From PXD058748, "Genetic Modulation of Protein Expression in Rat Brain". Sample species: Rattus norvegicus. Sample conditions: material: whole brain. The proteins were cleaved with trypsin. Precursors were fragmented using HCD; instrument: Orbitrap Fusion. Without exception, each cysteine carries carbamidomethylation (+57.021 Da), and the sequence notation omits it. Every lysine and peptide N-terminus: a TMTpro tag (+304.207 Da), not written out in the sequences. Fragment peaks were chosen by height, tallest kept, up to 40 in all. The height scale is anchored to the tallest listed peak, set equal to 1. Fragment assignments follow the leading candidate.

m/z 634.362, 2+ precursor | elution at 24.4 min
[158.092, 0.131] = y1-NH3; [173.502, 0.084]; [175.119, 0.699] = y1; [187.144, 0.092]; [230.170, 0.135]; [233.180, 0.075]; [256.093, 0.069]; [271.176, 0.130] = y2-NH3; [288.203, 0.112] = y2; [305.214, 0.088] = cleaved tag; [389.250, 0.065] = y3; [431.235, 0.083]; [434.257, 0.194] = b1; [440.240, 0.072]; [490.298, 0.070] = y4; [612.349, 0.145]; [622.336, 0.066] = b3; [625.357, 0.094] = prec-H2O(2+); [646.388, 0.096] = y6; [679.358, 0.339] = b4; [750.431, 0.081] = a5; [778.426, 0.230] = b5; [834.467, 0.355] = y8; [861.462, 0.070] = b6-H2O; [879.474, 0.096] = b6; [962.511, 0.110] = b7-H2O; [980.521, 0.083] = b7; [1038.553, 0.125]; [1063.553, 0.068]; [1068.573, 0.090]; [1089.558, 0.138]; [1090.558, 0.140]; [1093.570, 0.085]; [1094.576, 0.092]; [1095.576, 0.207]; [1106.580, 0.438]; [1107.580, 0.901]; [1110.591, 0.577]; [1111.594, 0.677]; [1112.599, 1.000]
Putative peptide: ESTGVTTLR, probability 99%
Modified residues: only the fixed ones
Intensity explained: 37%
From protein: Solute carrier family 53 member 1 (Xpr1, A0A8I6GL93)
Location: 100-108
Precursor neutral mass: 1266.709 Da